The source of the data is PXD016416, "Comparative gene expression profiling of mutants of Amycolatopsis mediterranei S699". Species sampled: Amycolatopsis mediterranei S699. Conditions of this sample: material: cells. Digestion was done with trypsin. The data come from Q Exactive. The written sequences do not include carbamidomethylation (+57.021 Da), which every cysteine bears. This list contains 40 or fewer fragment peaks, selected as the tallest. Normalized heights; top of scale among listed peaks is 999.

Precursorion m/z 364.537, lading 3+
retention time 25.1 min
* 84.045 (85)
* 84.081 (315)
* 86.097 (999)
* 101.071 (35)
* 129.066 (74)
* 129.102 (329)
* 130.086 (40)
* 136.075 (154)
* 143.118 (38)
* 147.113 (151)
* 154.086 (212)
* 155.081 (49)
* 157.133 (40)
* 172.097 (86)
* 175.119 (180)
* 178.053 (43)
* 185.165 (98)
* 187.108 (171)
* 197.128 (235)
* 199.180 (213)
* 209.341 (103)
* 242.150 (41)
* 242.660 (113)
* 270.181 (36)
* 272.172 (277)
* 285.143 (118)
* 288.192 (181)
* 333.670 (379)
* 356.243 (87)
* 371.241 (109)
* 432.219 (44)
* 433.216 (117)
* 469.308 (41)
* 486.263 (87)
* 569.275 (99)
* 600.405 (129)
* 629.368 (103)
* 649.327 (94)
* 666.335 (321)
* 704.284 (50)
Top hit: LLAGAPHQER 0.99
Mods: none
Formula: C47H78N16O14
Share of listed intensity explained: 45%
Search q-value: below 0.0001
Protein: Gamma-glutamyl phosphate reductase (RAM_36295, A0A9R0P3J1)
Taxon: Amycolatopsis mediterranei
Observed mass: 1090.589 Da
Order not shown by the fragments: A3-A5, Q8-E9
What each peak is: 84.045 imm E-18, 86.097 imm L/I, 101.071 imm Q, 129.066 internal AG, 175.119 y1, 199.180 a2, 242.150 internal LAG, 285.143 y4^2, 333.670 y5^2, 432.219 y3, 433.216 y8^2, 569.275 y4, 666.335 y5